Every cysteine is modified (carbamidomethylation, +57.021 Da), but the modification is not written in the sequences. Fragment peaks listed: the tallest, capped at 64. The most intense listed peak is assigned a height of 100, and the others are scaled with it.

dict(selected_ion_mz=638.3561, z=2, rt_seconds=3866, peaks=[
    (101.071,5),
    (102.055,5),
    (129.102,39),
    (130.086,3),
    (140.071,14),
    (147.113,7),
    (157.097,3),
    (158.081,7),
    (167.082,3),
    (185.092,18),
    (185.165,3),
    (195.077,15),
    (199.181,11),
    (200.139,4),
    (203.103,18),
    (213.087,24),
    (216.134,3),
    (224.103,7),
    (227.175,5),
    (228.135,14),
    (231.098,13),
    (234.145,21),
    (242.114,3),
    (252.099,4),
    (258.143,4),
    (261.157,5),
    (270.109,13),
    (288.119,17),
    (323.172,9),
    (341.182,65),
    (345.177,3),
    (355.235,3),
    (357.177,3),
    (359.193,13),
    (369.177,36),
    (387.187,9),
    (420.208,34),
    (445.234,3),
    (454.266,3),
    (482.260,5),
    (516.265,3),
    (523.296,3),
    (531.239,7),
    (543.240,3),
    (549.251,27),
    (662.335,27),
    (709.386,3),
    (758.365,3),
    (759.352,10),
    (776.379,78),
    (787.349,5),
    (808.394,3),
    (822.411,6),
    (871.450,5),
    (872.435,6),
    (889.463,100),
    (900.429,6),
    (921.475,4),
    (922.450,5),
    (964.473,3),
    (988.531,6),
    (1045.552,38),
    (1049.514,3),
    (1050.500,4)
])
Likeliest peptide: LLQVYNQVGNK (tentative, 50%)
Annotation: 101.071 Q immonium, 129.102 y1-H2O, 130.086 y1-NH3, 147.113 y1, 199.181 a2, 227.175 b2, 261.157 y2, 355.235 b3, 822.411 y7, 921.475 y8

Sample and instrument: Digestion enzyme: trypsin. Spectra were acquired by HCD fragmentation.